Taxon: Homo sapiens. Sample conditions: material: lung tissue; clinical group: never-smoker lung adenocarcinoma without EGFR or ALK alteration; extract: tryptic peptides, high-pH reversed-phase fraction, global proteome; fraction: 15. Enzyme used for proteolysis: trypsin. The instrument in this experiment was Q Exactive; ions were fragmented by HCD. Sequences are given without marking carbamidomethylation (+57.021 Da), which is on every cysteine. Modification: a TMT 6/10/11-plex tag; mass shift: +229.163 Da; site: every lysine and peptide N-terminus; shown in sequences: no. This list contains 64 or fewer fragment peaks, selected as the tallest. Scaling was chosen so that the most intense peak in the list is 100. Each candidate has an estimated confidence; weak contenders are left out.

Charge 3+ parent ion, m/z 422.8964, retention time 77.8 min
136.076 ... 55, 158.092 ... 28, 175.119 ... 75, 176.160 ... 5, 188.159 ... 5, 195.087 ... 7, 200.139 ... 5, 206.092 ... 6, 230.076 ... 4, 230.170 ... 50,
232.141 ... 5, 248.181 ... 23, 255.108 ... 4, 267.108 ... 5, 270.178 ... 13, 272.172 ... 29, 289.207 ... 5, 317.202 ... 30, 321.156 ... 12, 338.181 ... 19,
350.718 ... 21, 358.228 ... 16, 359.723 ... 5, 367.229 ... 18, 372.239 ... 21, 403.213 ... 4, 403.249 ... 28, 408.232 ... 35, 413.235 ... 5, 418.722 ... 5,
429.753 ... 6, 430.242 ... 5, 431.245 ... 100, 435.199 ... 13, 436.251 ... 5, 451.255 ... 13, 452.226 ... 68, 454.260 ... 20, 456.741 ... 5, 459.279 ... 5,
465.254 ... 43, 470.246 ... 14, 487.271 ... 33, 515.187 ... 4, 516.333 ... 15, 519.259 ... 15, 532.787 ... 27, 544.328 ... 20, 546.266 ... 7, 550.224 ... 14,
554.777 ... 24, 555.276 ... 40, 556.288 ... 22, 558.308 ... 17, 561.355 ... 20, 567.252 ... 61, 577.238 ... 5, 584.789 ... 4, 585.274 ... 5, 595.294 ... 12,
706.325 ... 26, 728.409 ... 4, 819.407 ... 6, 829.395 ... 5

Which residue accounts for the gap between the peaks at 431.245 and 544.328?
Here the gap is 113.083, a match for leucine or isoleucine (L/I) with its residue mass of 113.084.

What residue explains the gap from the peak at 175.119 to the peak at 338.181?
Gap 163.062: tyrosine (Y), residue mass 163.063.

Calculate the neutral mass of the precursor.
Computed: 1265.667 Da. Method: (m/z − 1.00728) × 3.

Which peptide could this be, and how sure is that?
SNLRDNYR
Est. probability: 0.99

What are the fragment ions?
b2 = 431.25, y1 = 175.12, y3 = 452.23, y4 = 567.25, imm(Y) = 136.08, intact tag = 230.17, b6++ = 465.25, b5++ = 408.23, b1 = 317.20, a2 = 403.25, y1-NH3 = 158.09, y5-NH3 = 706.33, b4++ = 350.72, b3 = 544.33, y2 = 338.18, a3 = 516.33, y4-NH3 = 550.22, y3-NH3 = 435.20, y2-NH3 = 321.16, y6-NH3 = 819.41, a1 = 289.21, b6-NH3++ = 456.74, y6++ = 418.72, b2-H2O = 413.24, internal-DN = 230.08

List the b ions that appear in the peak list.
b1, b2, b3, b4, b5 and b6.

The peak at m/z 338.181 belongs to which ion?
m/z 338.181 = y2; the last 2 residues (YR), charge 1+.

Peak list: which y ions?
y1, y2, y3, y4 and y6.